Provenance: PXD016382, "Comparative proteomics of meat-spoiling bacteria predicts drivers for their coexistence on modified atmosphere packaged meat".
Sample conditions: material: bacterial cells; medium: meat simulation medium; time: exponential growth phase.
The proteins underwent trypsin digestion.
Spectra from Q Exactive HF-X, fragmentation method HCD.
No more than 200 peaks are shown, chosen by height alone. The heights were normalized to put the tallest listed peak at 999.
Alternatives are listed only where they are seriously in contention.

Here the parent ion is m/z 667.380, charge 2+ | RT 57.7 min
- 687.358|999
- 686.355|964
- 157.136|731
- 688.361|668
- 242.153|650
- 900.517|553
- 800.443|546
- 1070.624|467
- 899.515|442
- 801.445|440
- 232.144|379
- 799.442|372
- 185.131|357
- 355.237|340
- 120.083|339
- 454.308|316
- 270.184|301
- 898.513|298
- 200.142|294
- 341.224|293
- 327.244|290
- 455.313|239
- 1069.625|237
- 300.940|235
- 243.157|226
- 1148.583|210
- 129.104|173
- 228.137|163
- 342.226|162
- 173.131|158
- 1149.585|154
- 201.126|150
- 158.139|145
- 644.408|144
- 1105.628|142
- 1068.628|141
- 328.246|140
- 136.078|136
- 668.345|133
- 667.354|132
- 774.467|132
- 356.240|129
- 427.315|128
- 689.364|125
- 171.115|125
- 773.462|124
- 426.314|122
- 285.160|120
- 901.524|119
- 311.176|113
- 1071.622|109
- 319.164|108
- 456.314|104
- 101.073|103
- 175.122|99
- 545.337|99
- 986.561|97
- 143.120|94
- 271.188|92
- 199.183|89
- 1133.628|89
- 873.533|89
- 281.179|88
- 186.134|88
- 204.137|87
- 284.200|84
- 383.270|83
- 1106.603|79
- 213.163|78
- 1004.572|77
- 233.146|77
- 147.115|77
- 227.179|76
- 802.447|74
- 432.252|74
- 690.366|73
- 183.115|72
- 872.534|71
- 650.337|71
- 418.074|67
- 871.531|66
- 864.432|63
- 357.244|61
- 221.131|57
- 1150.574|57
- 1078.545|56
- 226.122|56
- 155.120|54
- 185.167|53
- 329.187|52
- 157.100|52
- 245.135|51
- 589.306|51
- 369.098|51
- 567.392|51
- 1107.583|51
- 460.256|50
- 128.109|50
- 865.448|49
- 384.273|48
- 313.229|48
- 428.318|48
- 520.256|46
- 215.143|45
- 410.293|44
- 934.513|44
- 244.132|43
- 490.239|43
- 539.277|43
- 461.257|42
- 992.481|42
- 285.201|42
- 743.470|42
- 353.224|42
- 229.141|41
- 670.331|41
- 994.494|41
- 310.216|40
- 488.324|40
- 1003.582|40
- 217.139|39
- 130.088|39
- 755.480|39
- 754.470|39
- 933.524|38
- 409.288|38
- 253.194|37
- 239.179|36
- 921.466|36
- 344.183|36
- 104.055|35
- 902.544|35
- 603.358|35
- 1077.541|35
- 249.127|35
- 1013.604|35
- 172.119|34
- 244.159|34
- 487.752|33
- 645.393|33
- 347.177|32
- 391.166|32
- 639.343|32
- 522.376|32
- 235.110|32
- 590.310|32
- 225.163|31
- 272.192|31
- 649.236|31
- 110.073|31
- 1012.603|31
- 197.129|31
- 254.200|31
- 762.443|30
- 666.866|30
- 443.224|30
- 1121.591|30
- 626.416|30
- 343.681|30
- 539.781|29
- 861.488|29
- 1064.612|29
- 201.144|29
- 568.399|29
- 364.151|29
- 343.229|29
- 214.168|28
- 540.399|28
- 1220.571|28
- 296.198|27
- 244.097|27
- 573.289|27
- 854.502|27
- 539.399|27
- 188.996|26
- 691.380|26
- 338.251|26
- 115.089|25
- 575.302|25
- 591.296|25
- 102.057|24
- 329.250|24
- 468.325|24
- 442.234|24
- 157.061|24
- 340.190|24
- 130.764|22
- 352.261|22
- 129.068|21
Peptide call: VTFDQVVLIDGK
Confidence: 90%
Modifications: none
Elemental formula: C61H100N14O19
Cleavages seen: 10 of 11
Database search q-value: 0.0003
Stretches of unproven order: V1-T2
Fragment ions:
- immonium Q, 101.073
- immonium F, 120.083
- y1-H2O+, 129.104
- y1-NH3+, 130.088
- y1+, 147.115
- a2+, 173.131
- b2-H2O+, 183.115
- b2+, 201.126
- y2+, 204.137
- y3+, 319.164
- y4+, 432.252
- y5+, 545.337
- b5+, 591.296
- y6+, 644.408
- y7+, 743.470
- y8-NH3+, 854.502
- y8+, 871.531
- y9+, 986.561
- y10+, 1133.628
Apparently also in the isolation window: NLTMVGLDVTLR/2 at m/z 666.38, with y1+ 175.122, b2+ 228.137, b3+ 329.187, y4+ 488.324, y7+ 773.462, y8+ 872.534